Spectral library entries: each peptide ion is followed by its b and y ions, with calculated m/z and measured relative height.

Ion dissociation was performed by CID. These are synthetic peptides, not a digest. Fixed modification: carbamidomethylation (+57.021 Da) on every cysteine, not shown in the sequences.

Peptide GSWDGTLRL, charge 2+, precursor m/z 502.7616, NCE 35
288.203 (Intensität 19) (y2)
331.140 (Intensität 5) (b3)
401.287 (Intensität 19) (y3)
430.735 (Intensität 93) (y7^2+)
437.214 (Intensität 100) (b8^2+)
446.167 (Intensität 34) (b4)
474.251 (Intensität 5) (y8^2+)
559.356 (Intensität 61) (y5)
604.236 (Intensität 6) (b6)
674.383 (Intensität 47) (y6)
717.320 (Intensität 6) (b7)
860.462 (Intensität 8) (y7)
873.421 (Intensität 26) (b8)

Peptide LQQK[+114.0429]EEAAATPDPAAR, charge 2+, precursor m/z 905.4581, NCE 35
370.208 (Intensität 3) (b3)
414.246 (Intensität 100) (y4)
529.273 (Intensität 2) (y5)
612.346 (Intensität 7) (b4)
626.326 (Intensität 77) (y6)
720.857 (Intensität 2) (y13^2+)
727.373 (Intensität 76) (y7)
741.389 (Intensität 7) (b5)
784.887 (Intensität 10) (y14^2+)
798.410 (Intensität 44) (y8)
848.916 (Intensität 13) (y15^2+)
869.448 (Intensität 32) (y9)
870.432 (Intensität 17) (b6)
940.485 (Intensität 20) (y10)
941.469 (Intensität 20) (b7)
1012.506 (Intensität 28) (b8)
1069.527 (Intensität 16) (y11)
1083.543 (Intensität 49) (b9)
1184.591 (Intensität 61) (b10)
1198.570 (Intensität 18) (y12)
1281.643 (Intensität 1) (b11)
1396.670 (Intensität 36) (b12)
1440.708 (Intensität 7) (y13)
1564.760 (Intensität 1) (b14)
1568.766 (Intensität 4) (y14)
1635.797 (Intensität 5) (b15)

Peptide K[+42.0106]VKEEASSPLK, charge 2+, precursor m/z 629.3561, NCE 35
260.197 (Intensität 10) (y2)
270.181 (Intensität 19) (b2)
301.679 (Intensität 3) (y6^2+)
357.250 (Intensität 68) (y3)
364.203 (Intensität 1) (b6^2+)
366.200 (Intensität 2) (y7^2+)
398.276 (Intensität 10) (b3)
407.719 (Intensität 2) (b7^2+)
444.282 (Intensität 22) (y4)
451.235 (Intensität 6) (b8^2+)
494.769 (Intensität 25) (y9^2+)
499.761 (Intensität 6) (b9^2+)
527.319 (Intensität 20) (b4)
531.314 (Intensität 23) (y5)
544.303 (Intensität 17) (y10^2+)
556.303 (Intensität 14) (b10^2+)
602.351 (Intensität 47) (y6)
656.361 (Intensität 16) (b5)
727.398 (Intensität 16) (b6)
731.393 (Intensität 39) (y7)
814.430 (Intensität 17) (b7)
860.436 (Intensität 47) (y8)
901.463 (Intensität 74) (b8)
988.531 (Intensität 100) (y9)
998.515 (Intensität 5) (b9)
1087.599 (Intensität 5) (y10)
1111.599 (Intensität 48) (b10)

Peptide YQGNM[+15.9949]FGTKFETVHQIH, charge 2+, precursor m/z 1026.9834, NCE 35
397.219 (Intensität 4) (y3)
463.194 (Intensität 1) (b4)
534.278 (Intensität 13) (y4)
610.229 (Intensität 2) (b5)
722.373 (Intensität 2) (y12^2+)
734.394 (Intensität 8) (y6)
757.297 (Intensität 3) (b6)
795.890 (Intensität 2) (y13^2+)
814.319 (Intensität 2) (b7)
828.877 (Intensität 8) (b14^2+)
852.912 (Intensität 5) (y14^2+)
863.437 (Intensität 9) (y7)
881.422 (Intensität 15) (y15^2+)
892.907 (Intensität 55) (b15^2+)
915.367 (Intensität 2) (b8)
949.449 (Intensität 100) (b16^2+)
1010.505 (Intensität 13) (y8)
1043.462 (Intensität 5) (b9)
1138.600 (Intensität 6) (y9)
1190.530 (Intensität 5) (b10)
1239.648 (Intensität 4) (y10)
1296.670 (Intensität 4) (y11)
1319.573 (Intensität 9) (b11)
1420.620 (Intensität 3) (b12)
1443.738 (Intensität 4) (y12)
1519.689 (Intensität 13) (b13)
1656.748 (Intensität 6) (b14)
1897.890 (Intensität 4) (b16)

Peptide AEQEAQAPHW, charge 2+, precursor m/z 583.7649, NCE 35
201.087 (Intensität 8) (b2)
205.097 (Intensität 2) (y1)
319.656 (Intensität 1) (y5^2+)
329.146 (Intensität 14) (b3)
342.156 (Intensität 20) (y2)
439.209 (Intensität 65) (y3)
458.188 (Intensität 19) (b4)
481.720 (Intensität 4) (b9^2+)
483.725 (Intensität 84) (y8^2+)
510.246 (Intensität 100) (y4)
529.225 (Intensität 32) (b5)
548.246 (Intensität 3) (y9^2+)
638.305 (Intensität 33) (y5)
657.284 (Intensität 58) (b6)
709.342 (Intensität 34) (y6)
728.321 (Intensität 44) (b7)
825.374 (Intensität 2) (b8)
838.384 (Intensität 34) (y7)
962.433 (Intensität 4) (b9)
966.443 (Intensität 9) (y8)

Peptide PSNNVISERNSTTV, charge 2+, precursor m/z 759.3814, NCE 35
219.134 (Intensität 1) (y2)
299.135 (Intensität 3) (b3)
413.178 (Intensität 13) (b4)
512.246 (Intensität 35) (b5)
521.257 (Intensität 2) (y5)
556.278 (Intensität 4) (b10^2+)
599.794 (Intensität 5) (b11^2+)
610.318 (Intensität 7) (y11^2+)
625.330 (Intensität 23) (b6)
650.318 (Intensität 24) (b12^2+)
667.339 (Intensität 3) (y12^2+)
677.358 (Intensität 26) (y6)
700.842 (Intensität 32) (b13^2+)
710.855 (Intensität 38) (y13^2+)
712.362 (Intensität 14) (b7)
806.400 (Intensität 16) (y7)
841.405 (Intensität 4) (b8)
893.432 (Intensität 79) (y8)
997.506 (Intensität 7) (b9)
1006.516 (Intensität 100) (y9)
1105.585 (Intensität 8) (y10)
1111.549 (Intensität 4) (b10)
1198.581 (Intensität 4) (b11)
1219.628 (Intensität 4) (y11)
1299.629 (Intensität 5) (b12)
1333.671 (Intensität 6) (y12)
1420.703 (Intensität 1) (y13)

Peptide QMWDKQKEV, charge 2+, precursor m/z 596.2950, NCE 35
375.224 (Intensität 12) (y3)
473.234 (Intensität 25) (b7^2+)
503.282 (Intensität 25) (y4)
537.755 (Intensität 100) (b8^2+)
561.213 (Intensität 25) (b4)
631.377 (Intensität 50) (y5)
746.404 (Intensität 25) (y6)
932.484 (Intensität 38) (y7)
945.461 (Intensität 25) (b7)

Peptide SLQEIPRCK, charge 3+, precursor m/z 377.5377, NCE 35
201.123 (Intensität 16) (b2)
337.194 (Intensität 3) (y5^2+)
401.716 (Intensität 12) (y6^2+)
458.225 (Intensität 7) (b4)
465.745 (Intensität 100) (y7^2+)
522.287 (Intensität 2) (y8^2+)

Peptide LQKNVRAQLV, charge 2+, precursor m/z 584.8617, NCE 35
231.170 (Intensität 4) (y2)
242.150 (Intensität 13) (b2)
343.221 (Intensität 16) (y6^2+)
359.229 (Intensität 3) (y3)
370.245 (Intensität 10) (b3)
400.243 (Intensität 3) (y7^2+)
405.751 (Intensität 17) (b7^2+)
430.266 (Intensität 3) (y4)
464.290 (Intensität 42) (y8^2+)
469.780 (Intensität 21) (b8^2+)
484.288 (Intensität 7) (b4)
526.322 (Intensität 100) (b9^2+)
528.320 (Intensität 26) (y9^2+)
586.367 (Intensität 4) (y5)
685.436 (Intensität 10) (y6)
739.457 (Intensität 9) (b6)
799.478 (Intensität 26) (y7)
810.494 (Intensität 10) (b7)
927.573 (Intensität 24) (y8)
938.553 (Intensität 5) (b8)
1051.637 (Intensität 2) (b9)

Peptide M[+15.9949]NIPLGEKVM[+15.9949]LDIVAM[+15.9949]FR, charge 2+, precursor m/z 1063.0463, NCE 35
375.170 (Intensität 11) (b3)
752.412 (Intensität 33) (y6)
867.439 (Intensität 22) (y7)
875.965 (Intensität 100) (y15^2+)
932.507 (Intensität 11) (y16^2+)
980.523 (Intensität 11) (y8)
998.534 (Intensität 22) (b9)
1127.559 (Intensität 11) (y9)
1226.627 (Intensität 22) (y10)
1373.680 (Intensität 22) (b12)
1750.923 (Intensität 33) (y15)

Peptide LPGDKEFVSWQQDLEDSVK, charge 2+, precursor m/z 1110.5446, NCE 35
333.213 (Intensität 7) (y3)
383.193 (Intensität 6) (b4)
448.240 (Intensität 10) (y4)
511.287 (Intensität 10) (b5)
577.283 (Intensität 10) (y5)
624.299 (Intensität 2) (y10^2+)
640.330 (Intensität 8) (b6)
690.367 (Intensität 32) (y6)
708.351 (Intensität 2) (b12^2+)
765.865 (Intensität 2) (b13^2+)
787.398 (Intensität 17) (b7)
805.394 (Intensität 13) (y7)
822.407 (Intensität 2) (b14^2+)
855.404 (Intensität 1) (y14^2+)
886.467 (Intensität 63) (b8)
919.452 (Intensität 50) (y15^2+)
933.452 (Intensität 14) (y8)
944.442 (Intensität 8) (b16^2+)
973.499 (Intensität 16) (b9)
976.965 (Intensität 20) (y16^2+)
987.958 (Intensität 2) (b17^2+)
1005.476 (Intensität 64) (y17^2+)
1037.492 (Intensität 8) (b18^2+)
1054.003 (Intensität 46) (y18^2+)
1061.511 (Intensität 22) (y9)
1159.578 (Intensität 17) (b10)
1247.590 (Intensität 30) (y10)
1287.637 (Intensität 13) (b11)
1334.622 (Intensität 100) (y11)
1415.695 (Intensität 9) (b12)
1433.691 (Intensität 27) (y12)
1530.722 (Intensität 18) (b13)
1580.759 (Intensität 25) (y13)
1643.806 (Intensität 5) (b14)
1709.802 (Intensität 13) (y14)
1772.849 (Intensität 6) (b15)
1837.897 (Intensität 4) (y15)
1887.876 (Intensität 12) (b16)
1974.908 (Intensität 1) (b17)

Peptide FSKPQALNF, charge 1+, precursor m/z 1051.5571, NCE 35
393.213 (Intensität 1) (y3)
460.255 (Intensität 2) (b4)
464.250 (Intensität 2) (y4)
588.314 (Intensität 5) (b5)
659.351 (Intensität 12) (b6)
689.362 (Intensität 100) (y6)
772.435 (Intensität 45) (b7)
817.457 (Intensität 30) (y7)
886.478 (Intensität 39) (b8)
904.489 (Intensität 7) (y8)

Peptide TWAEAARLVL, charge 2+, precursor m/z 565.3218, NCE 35
231.170 (Intensität 3) (y2)
288.134 (Intensität 10) (b2)
344.254 (Intensität 1) (y3)
359.171 (Intensität 2) (b3)
393.698 (Intensität 3) (b7^2+)
450.240 (Intensität 33) (b8^2+)
488.214 (Intensität 5) (b4)
499.775 (Intensität 100) (b9^2+)
500.355 (Intensität 28) (y4)
571.393 (Intensität 4) (y5)
630.288 (Intensität 2) (b6)
642.430 (Intensität 5) (y6)
771.472 (Intensität 4) (y7)
786.389 (Intensität 4) (b7)
842.509 (Intensität 16) (y8)
899.473 (Intensität 22) (b8)
998.542 (Intensität 6) (b9)

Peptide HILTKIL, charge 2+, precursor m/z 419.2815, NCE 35
132.102 (Intensität 4) (y1)
245.186 (Intensität 26) (y2)
251.150 (Intensität 59) (b2)
297.192 (Intensität 3) (b5^2+)
353.734 (Intensität 100) (b6^2+)
364.234 (Intensität 8) (b3)
373.281 (Intensität 5) (y3)
465.282 (Intensität 8) (b4)
474.329 (Intensität 5) (y4)
587.413 (Intensität 73) (y5)
593.377 (Intensität 46) (b5)
700.497 (Intensität 14) (y6)
706.461 (Intensität 9) (b6)